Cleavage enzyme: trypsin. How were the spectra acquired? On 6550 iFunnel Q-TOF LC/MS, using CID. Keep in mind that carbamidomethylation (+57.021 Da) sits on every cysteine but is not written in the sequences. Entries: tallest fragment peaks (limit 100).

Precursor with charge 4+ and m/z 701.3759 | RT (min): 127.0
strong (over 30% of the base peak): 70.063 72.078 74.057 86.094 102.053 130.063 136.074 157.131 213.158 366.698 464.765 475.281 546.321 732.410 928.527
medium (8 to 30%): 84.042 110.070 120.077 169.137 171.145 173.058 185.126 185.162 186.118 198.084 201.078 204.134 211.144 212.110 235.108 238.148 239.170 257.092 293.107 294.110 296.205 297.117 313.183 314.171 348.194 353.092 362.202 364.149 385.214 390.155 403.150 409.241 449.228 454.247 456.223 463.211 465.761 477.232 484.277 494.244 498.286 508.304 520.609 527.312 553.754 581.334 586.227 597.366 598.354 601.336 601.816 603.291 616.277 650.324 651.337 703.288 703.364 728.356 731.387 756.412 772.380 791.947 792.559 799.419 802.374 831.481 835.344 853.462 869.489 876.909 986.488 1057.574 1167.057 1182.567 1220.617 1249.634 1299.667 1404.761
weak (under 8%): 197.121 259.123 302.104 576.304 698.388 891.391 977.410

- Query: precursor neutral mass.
  The calculation (m/z − 1.00728) × 4 returns 2801.474 Da.

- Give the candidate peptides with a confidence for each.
  AIAELVSDWTNVVLAYEPVWAIGTGK (98%)

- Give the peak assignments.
  70.063  P immonium
72.078  V immonium
86.094  L/I immonium
136.074  Y immonium
157.131  a2
185.126  b2
204.134  y2
213.158  int(LV)
235.108  int(AY)
238.148  y5^2
314.171  int(IAE)
348.194  int(LAY)
362.202  y4
364.149  int(AYE)
385.214  b4
454.247  int(PVWA)
464.765  y9^2
475.281  y5
477.232  int(LAYE)
498.286  b5
546.321  y6
597.366  b6
601.816  y11-H2O^2
732.410  y7
799.419  b8
831.481  y8
928.527  y9
1057.574  y10
1182.567  b11-H2O
1220.617  y11
1299.667  b12
1404.761  y13

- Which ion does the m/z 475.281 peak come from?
  The peak at m/z 475.281 is y5: the last 5 residues (IGTGK), charge 1+.